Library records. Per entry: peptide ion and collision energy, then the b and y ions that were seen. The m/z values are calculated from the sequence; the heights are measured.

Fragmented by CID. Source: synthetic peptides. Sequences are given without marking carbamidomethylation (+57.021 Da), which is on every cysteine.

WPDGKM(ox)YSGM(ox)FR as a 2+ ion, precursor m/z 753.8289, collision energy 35
284.139 9 b2
322.187 3 y2
399.166 29 b3
456.188 6 b4
462.191 6 y7^2
491.210 6 b8^2
519.721 3 b9^2
526.244 20 y4
554.749 51 y9^2
584.283 43 b5
612.263 80 y10^2
613.276 23 y5
660.789 100 y11^2
666.773 3 b11^2
731.318 26 b6
776.340 43 y6
894.381 9 b7
923.375 57 y7
981.413 6 b8
1051.470 6 y8
1108.491 43 y9
1223.518 26 y10
1320.571 3 y11

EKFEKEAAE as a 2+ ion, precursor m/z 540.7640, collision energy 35
219.098 12 y2
258.145 6 b2
405.213 12 b3
412.195 19 y7^2
467.237 25 b8^2
476.243 38 y8^2
547.272 12 y5
676.315 31 y6
823.383 100 y7
862.430 12 b7
933.468 19 b8

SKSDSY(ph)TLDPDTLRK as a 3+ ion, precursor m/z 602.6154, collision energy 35
216.134 8 b2
253.116 2 b5^2
259.176 4 y4^2
303.214 4 y2
316.690 3 y5^2
365.216 100 y6^2
374.631 8 b6^2
416.298 6 y3
418.193 4 b4
422.730 7 y7^2
425.155 1 b7^2
479.272 3 y8^2
481.697 3 b8^2
505.225 6 b5
517.346 20 y4
529.796 5 y9^2
539.210 9 b9^2
587.737 33 b10^2
632.373 10 y5
645.250 2 b11^2
651.310 2 y10^2
694.826 8 y11^2
695.774 2 b12^2
729.425 57 y6
748.255 3 b6
752.340 8 y12^2
795.856 61 y13^2
830.367 5 b14^2
844.452 10 y7
849.303 10 b7
859.904 1 y14^2
957.536 1 y8
962.387 7 b8
1058.584 2 y9
1077.414 44 b9
1289.493 2 b11

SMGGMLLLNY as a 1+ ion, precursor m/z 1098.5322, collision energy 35
409.208 4 y3
464.163 2 b5
522.292 13 y4
577.247 24 b6
635.376 15 y5
690.331 72 b7
766.417 4 y6
803.415 100 b8
823.438 7 y7
880.460 28 y8
917.458 93 b9

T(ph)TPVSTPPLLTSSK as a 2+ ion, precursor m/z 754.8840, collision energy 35
283.069 3 b2
321.177 4 y3
373.226 1 y7^2
380.122 1 b3
422.225 8 y4
472.277 1 y9^2
479.190 15 b4
535.309 5 y5
565.327 2 y11^2
566.222 6 b5
613.853 100 y12^2
648.393 2 y6
664.377 2 y13^2
667.270 4 b6
745.445 24 y7
842.498 98 y8
943.546 26 y9
1030.578 40 y10
1129.646 2 y11
1226.699 14 y12